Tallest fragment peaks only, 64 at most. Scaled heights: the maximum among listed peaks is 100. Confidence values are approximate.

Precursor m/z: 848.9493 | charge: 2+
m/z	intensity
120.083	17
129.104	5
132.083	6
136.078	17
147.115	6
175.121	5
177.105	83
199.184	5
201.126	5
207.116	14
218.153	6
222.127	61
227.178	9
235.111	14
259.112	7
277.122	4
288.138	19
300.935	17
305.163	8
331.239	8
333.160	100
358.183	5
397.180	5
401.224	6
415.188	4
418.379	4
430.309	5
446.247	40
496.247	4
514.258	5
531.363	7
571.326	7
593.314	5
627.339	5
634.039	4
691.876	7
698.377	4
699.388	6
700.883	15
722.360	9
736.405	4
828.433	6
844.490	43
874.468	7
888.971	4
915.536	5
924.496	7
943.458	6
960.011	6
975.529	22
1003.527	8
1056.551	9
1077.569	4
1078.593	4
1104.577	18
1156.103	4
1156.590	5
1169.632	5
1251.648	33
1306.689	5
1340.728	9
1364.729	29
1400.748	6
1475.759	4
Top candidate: [Carbamidomethyl]-FQLFEMPSETVLAK
Match confidence: 75%
Neutral mass: 1695.884 Da
Annotation: 120.083: imm. F, 129.104: y1-H2O+, 147.115: y1+, 177.105: a1+, 201.126: y2-NH3+, 218.153: y2+, 259.112: int FE-H2O, 277.122: int FE, 305.163: a2+, 331.239: y3+, 333.160: b2+, 415.188: int PSET, 430.309: y4+, 446.247: b3+, 514.258: int PSETV, 531.363: y5+, 593.314: b4+, 627.339: int PSETVL, 722.360: b5+, 844.490: y8+, 975.529: y9+, 1104.577: y10+, 1251.648: y11+, 1364.729: y12+, 1475.759: y13-NH3+

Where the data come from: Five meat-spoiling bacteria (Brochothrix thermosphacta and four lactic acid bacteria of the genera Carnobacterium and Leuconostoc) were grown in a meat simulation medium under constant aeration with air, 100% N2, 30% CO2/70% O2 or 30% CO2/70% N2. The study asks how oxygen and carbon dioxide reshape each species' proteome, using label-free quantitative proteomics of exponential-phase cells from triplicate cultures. Sample details: material: bacterial cells; medium: meat simulation medium; time: exponential growth phase. The protein sample was treated with trypsin for digestion. Setup: Q Exactive HF-X, HCD.